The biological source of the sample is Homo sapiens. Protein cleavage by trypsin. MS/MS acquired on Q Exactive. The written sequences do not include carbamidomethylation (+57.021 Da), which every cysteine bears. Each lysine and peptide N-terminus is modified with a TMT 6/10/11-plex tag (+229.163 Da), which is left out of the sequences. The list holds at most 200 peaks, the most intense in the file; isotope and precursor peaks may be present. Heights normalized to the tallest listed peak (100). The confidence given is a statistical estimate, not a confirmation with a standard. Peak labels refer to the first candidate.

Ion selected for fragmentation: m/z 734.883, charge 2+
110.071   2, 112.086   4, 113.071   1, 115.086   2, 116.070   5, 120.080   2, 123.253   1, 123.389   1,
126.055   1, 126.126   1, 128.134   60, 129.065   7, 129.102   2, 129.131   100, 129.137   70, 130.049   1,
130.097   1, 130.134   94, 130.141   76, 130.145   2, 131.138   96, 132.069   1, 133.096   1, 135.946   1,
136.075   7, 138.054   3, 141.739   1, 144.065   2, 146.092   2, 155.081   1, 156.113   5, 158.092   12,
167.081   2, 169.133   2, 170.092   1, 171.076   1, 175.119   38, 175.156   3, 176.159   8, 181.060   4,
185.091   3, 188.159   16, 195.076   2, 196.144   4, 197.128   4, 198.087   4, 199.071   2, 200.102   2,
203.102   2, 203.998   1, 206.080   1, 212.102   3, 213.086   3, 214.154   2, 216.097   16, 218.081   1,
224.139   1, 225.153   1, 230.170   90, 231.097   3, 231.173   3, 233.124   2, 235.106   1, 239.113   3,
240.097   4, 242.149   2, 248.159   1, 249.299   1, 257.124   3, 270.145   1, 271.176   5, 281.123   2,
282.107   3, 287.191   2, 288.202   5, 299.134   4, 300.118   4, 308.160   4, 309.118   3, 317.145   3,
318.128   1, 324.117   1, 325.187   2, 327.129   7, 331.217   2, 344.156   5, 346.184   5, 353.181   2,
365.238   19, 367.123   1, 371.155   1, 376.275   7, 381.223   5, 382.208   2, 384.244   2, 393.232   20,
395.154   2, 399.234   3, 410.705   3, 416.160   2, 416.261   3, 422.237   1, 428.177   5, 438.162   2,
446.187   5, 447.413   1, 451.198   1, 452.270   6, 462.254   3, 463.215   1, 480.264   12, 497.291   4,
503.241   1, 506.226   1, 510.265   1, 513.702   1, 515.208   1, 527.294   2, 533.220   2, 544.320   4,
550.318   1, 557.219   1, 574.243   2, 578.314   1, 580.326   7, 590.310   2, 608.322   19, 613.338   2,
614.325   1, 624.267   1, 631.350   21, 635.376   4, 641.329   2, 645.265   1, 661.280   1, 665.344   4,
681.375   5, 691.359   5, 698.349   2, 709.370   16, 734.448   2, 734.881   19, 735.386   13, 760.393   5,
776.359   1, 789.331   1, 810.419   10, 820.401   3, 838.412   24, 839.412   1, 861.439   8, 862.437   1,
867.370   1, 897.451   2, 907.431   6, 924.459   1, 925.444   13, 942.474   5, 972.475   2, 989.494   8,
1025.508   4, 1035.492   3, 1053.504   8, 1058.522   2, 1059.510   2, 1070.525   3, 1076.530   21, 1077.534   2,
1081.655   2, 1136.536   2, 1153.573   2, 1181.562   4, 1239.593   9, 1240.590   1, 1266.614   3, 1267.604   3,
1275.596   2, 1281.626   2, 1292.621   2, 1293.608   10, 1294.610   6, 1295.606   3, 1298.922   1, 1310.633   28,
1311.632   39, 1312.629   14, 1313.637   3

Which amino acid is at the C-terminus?
Arginine, i.e. R.

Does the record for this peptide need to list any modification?
None.

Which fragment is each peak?
175.119	y1
288.202	y2
416.261	y3
544.320	y4
631.350	y5
760.393	y6
861.439	y7
989.494	y8
1076.530	y9
393.232	b1
480.264	b2
608.322	b3
709.370	b4
838.412	b5
925.444	b6
1053.504	b7
1181.562	b8
158.092	y1-NH3
271.176	y2-NH3
399.234	y3-NH3
527.294	y4-NH3
613.338	y5-H2O
614.325	y5-NH3
972.475	y8-NH3
1058.522	y9-H2O
1059.510	y9-NH3
462.254	b2-H2O
590.310	b3-H2O
691.359	b4-H2O
820.401	b5-H2O
907.431	b6-H2O
1035.492	b7-H2O
365.238	a1
452.270	a2
580.326	a3
681.375	a4
810.419	a5
897.451	a6
1025.508	a7
1153.573	a8
734.881	precursor++
198.087	int SQ-H2O
203.102	int TE-CO
213.086	int TE-H2O
214.154	int QI-CO
216.097	int SQ
231.097	int TE
242.149	int QI
257.124	int QQ
299.134	int SQT-H2O
300.118	int TES-H2O
317.145	int SQT
318.128	int TES
344.156	int SQQ
446.187	int SQTE
112.086	imm(R-NH3)
136.075	imm(Y)
230.170	cleaved tag
126.126	reporter ion
128.134	reporter ion
129.131	reporter ion
129.137	reporter ion
130.134	reporter ion
130.141	reporter ion
130.145	reporter ion
131.138	reporter ion
231.173	cleaved tag M+1
735.386	precursor++ M+1
839.412	b5 M+1
862.437	y7 M+1
1077.534	y9 M+1

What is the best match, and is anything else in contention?
YSQTESQQIR
Assignment confidence: very strong

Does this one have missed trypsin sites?
Count: 0.

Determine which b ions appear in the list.
b1, b2, b3, b4, b5, b6, b7 and b8.

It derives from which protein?
Polyamine-transporting ATPase 13A3 (ATP13A3, Q9H7F0), residues 129 to 138.